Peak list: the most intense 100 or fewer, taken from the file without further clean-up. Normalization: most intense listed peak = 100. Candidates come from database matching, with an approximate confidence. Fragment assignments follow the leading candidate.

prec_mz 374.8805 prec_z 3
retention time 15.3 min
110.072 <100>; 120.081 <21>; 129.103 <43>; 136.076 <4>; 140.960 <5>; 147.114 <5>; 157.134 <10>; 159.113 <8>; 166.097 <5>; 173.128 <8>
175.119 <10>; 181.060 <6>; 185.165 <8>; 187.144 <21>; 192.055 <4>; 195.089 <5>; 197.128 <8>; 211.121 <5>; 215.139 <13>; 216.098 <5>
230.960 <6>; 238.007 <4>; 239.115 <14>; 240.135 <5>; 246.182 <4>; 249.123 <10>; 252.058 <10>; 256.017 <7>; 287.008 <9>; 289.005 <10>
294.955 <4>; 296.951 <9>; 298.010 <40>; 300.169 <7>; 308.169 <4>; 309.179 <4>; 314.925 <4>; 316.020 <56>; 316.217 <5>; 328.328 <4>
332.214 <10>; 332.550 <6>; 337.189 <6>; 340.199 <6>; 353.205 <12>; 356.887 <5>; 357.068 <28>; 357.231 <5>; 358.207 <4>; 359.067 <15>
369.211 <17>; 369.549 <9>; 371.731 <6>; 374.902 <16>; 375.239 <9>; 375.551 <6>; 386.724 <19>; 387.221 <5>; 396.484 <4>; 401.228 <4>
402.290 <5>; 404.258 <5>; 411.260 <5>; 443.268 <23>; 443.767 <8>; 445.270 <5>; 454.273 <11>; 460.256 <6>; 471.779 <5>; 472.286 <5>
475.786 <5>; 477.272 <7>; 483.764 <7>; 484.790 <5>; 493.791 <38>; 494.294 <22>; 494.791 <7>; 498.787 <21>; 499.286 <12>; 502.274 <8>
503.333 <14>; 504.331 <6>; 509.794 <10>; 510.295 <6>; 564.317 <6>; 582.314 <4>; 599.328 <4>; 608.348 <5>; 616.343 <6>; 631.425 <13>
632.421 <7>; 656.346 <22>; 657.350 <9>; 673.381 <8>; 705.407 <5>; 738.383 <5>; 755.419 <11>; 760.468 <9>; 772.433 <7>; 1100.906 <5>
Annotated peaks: 246.182 y2 | 402.290 y3 | 503.333 y4 | 631.425 y5 | 316.217 y5(2+) | 760.468 y6 | 454.273 y7(2+) | 216.098 b2 | 371.731 y6-H2O(2+) | 445.270 y7-H2O(2+) | 509.794 y8-NH3(2+) | 369.211 p-NH3(3+) | 120.081 immonium F | 369.549 p-NH3(3+) iso1 | 510.295 y8-NH3(2+) iso1
Sequence: SQFEKTRKV (confidence 90%)
Chemical formula: C49H83N15O15 | Share of listed intensity explained: 13% | Protein match: DNA-directed RNA polymerase III subunit RPC2 (POLR3B, Q9NW08) | Protein positions: 457-465 | Measured neutral mass: 1121.620 Da

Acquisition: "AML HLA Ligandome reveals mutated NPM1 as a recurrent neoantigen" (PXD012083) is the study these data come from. Origin (species): Homo sapiens. Sample details: clinical group: acute myeloid leukemia; extract: HLA-bound peptides (immunoprecipitation). Digestion: none; peptides measured without protease treatment. Fragmentation technique: HCD.